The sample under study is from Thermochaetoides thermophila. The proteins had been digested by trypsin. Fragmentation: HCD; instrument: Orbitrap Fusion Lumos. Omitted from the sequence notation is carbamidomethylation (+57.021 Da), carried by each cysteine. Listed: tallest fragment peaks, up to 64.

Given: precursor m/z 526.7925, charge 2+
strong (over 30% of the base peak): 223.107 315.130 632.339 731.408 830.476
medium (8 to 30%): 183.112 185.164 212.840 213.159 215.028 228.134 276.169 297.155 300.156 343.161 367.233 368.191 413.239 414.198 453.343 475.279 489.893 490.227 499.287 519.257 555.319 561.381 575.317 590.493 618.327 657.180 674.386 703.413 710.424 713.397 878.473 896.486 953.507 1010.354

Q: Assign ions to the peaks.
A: {"internal-IV-CO": 185.164, "internal-IV": 213.159, "y2": 223.107, "b3": 228.134, "internal-FK": 276.169, "b4": 343.161, "b5": 490.227, "b6": 618.327, "a7": 703.413, "y6": 710.424, "b7-H2O": 713.397, "b7": 731.408, "b8": 830.476, "y8-H2O": 878.473, "y8": 896.486, "y9": 953.507}

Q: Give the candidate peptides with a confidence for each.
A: VGADFKIVFG
Confidence in the match: very high, 99%

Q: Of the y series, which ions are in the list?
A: y2, y6, y8 and y9.

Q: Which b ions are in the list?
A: b3, b4, b5, b6, b7 and b8.

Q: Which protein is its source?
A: alpha-glucosidase (CTHT_0064960, G0SG42, Chaetomium thermophilum), residues 968 to 977.

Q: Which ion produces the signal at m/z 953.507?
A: The peak at m/z 953.507 comes from y9, that is, the last 9 residues (GADFKIVFG), charge 1+.